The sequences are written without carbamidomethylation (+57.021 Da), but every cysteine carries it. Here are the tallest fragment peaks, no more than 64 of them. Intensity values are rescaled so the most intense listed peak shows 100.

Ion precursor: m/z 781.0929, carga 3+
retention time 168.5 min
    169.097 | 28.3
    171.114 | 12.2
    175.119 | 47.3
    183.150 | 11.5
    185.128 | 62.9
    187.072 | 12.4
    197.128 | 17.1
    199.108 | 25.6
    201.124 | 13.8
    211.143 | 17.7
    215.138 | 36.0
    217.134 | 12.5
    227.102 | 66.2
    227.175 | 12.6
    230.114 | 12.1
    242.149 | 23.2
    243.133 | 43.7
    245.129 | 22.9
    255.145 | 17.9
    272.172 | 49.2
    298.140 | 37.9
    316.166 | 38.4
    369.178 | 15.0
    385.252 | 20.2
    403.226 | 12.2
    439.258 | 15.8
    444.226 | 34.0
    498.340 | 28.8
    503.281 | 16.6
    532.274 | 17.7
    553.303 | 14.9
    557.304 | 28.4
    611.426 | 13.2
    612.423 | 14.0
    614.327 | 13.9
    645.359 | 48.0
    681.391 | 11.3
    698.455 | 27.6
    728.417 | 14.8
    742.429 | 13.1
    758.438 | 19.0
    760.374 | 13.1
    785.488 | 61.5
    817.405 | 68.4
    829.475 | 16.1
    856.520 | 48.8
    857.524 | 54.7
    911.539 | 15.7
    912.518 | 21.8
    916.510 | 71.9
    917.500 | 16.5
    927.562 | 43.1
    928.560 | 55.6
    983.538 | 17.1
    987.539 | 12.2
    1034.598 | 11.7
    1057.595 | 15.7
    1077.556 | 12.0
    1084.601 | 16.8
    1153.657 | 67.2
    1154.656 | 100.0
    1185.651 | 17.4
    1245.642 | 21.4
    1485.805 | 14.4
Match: LGAEVTVLEALPAFLGAADEGVAK
Probability correct: 0.90
Mods: none | Monoisotopic mass: 2340.2577 Da | Precursor error: -0.3 ppm | Share of listed intensity explained: 13% | Precursor neutral mass: 2340.257 Da | Stretches of unproven order: L1-G2, E4-A10, P12-A13, F14-L15, A17-D19, E20-K24
Ions assigned: 503.281 (y5) | 760.374 (y8 +AAD) | 817.405 (y9 +G) | 1077.556 (y11 +FL) | 1245.642 (y13 +PA) | 171.114 (b2 +LG) | 242.149 (b3 +A) | 983.538 (b10) | 201.124 (y2-NH3) | 614.327 (y13-H2O^2) | 553.303 (b6-H2O)
Likely co-fragmented peptide: LALPFAQLGLCPEAASSLLLPR, 3+, precursor 779.77. Ions: 175.119 (y1) | 185.128 (b2) | 272.172 (y2) | 385.252 (y3) | 498.340 (y4) | 611.426 (y5) | 698.455 (y6) | 785.488 (y7) | 856.520 (y8) | 911.539 (b9) | 927.562 (y9) | 1153.657 (y11)

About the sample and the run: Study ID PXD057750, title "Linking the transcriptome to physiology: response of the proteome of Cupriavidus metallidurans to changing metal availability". Sample: Cupriavidus metallidurans CH34. For digestion, trypsin was used. Instrument = Orbitrap Exploris 480; fragmentation = HCD.